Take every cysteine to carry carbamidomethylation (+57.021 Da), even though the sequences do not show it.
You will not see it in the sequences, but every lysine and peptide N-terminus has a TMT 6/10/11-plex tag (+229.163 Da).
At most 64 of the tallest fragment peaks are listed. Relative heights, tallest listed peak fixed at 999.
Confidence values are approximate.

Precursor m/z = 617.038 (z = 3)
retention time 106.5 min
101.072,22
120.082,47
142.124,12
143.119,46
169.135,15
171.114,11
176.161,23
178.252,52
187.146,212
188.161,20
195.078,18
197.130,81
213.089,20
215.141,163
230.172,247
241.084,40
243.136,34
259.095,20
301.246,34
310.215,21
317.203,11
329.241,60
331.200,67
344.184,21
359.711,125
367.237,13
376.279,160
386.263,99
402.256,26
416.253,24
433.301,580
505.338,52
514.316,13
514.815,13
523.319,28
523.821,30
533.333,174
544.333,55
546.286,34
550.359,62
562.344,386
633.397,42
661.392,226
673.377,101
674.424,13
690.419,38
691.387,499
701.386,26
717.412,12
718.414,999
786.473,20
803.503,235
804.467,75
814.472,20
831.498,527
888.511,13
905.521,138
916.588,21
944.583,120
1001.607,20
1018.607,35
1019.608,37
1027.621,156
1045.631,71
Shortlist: {"VGFQGIITIEEGK": "99%"}
PTMs: only the fixed ones | Elemental formula: C79[13C]8H143N17[15N]2O24 | Calculated monoisotopic mass: 1848.0762 Da | Matched intensity: 89% | Backbone bonds with an ion: 12 of 12 | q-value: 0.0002 | Protein match: 60 kDa chaperonin (Dhaf_0719, B8FVZ7) | Taxon: Desulfitobacterium hafniense | Precursor neutral mass: 1848.092 Da
Identified fragments: 101.072 imm Q; 120.082 imm F; 143.119 int GI-CO; 171.114 int GI; 187.146 int IT-CO; 197.130 int IT-H2O; 215.141 int IT; 230.172 intact tag; 241.084 int EE-H2O; 243.136 int IE; 259.095 int EE; 301.246 a1; 329.241 b1; 344.184 int TIE; 376.279 y1; 386.263 b2; 433.301 y2; 505.338 a3; 533.333 b3; 544.333 y3-H2O; 562.344 y3; 633.397 a4; 661.392 b4; 673.377 y4-H2O; 690.419 a5; 691.387 y4; 701.386 b5-NH3; 718.414 b5; 803.503 a6; 804.467 y5; 814.472 b6-NH3; 831.498 b6; 905.521 y6; 916.588 a7; 944.583 b7; 1018.607 y7; 1019.608 y7 iso1; 1027.621 b8-H2O; 1045.631 b8

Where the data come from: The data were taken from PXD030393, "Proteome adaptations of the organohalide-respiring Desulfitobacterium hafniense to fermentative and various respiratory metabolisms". The sample was prepared from Desulfitobacterium hafniense DCB-2. Recorded for this sample: strain: DCB-2; material: cells; extract: OFF-Gel peptide fraction; fraction: 02. Enzyme: trypsin. Spectra from Orbitrap Fusion Lumos, fragmentation method HCD.